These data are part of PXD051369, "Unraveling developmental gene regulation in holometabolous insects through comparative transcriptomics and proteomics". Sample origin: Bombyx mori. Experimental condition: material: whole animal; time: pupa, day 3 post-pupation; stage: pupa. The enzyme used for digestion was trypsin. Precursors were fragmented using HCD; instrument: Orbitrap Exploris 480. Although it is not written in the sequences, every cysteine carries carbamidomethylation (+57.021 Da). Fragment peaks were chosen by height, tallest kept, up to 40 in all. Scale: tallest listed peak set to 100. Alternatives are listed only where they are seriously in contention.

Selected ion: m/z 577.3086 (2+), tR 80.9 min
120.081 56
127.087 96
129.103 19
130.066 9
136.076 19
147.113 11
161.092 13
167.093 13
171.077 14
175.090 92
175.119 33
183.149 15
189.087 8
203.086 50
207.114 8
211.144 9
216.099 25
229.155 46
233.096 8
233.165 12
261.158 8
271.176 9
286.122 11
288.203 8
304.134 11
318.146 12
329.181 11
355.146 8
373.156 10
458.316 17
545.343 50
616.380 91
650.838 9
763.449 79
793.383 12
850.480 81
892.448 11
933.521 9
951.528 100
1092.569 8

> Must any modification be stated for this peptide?
No modifications to list.

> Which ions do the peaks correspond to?
- y1 +R, 175.119
- y2 +I, 288.203
- y5 +SGI, 545.343
- y6 +A, 616.380
- y7 +F, 763.449
- y8 +S, 850.480
- y9 +T, 951.528
- b2 +AM, 203.086
- b3 +T, 304.134
- y2-NH3, 271.176
- y9-H2O, 933.521
- b3-H2O, 286.122
- b4-H2O, 373.156
- a2, 175.090
- TS-CO internal, 161.092
- TS-H2O internal, 171.077
- TS internal, 189.087
- ASG internal, 216.099
- MT internal, 233.096
- ASGI internal, 329.181
- immonium F, 120.081

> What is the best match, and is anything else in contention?
#1 AMTSFASGIIR (prob. 99%)

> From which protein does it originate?
NAD-dependent epimerase/dehydratase domain-containing protein (101738995, A0A8R1WKB9), residues 183 to 193.

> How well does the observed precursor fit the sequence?
Calculation gives m/z 577.3053, hence an error of +5.6 ppm.

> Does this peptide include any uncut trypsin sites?
The peptide contains none.